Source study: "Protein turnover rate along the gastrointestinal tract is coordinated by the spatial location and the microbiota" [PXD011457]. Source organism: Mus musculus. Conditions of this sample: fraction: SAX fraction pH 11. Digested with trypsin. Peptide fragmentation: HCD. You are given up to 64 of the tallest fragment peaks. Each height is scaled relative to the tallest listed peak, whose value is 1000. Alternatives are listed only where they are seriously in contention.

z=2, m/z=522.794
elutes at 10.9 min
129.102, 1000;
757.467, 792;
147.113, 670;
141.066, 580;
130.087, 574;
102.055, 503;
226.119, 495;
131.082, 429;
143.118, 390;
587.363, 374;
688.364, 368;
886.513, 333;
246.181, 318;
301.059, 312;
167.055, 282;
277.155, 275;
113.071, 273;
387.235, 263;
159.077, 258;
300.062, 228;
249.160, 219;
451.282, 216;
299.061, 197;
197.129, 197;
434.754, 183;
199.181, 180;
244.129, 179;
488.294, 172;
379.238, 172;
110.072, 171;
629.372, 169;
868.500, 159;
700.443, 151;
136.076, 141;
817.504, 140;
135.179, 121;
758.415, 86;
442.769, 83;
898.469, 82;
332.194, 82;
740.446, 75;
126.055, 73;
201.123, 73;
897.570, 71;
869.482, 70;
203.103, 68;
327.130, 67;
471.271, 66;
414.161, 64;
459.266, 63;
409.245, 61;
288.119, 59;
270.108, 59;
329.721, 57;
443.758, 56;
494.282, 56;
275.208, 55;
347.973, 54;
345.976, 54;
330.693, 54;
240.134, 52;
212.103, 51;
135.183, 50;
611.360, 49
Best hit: TGEKAAPRSK [98%]
Modified residues: none; Formula: C43H77N15O15; Share of listed intensity explained: 49%; Bonds covered: 5 of 9; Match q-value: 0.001; From protein: Histone-lysine N-methyltransferase 2C (Kmt2c, Q8BRH4); Location: 3850-3859; Protein's organism: Mus musculus; Neutral mass: 1043.573 Da
Ion assignments: 102.055 is E immonium; 129.102 is y1-H2O; 130.087 is y1-NH3; 131.082 is a2; 141.066 is b2-H2O; 147.113 is y1; 159.077 is b2; 240.134 is AAP internal; 244.129 is b5++; 270.108 is b3-H2O; 288.119 is b3; 379.238 is y7++; 434.754 is y8-H2O++; 443.758 is y8++; 611.360 is y6-H2O; 629.372 is y6; 740.446 is y7-NH3; 757.467 is y7; 868.500 is y8-H2O; 869.482 is y8-NH3; 886.513 is y8; 898.469 is b9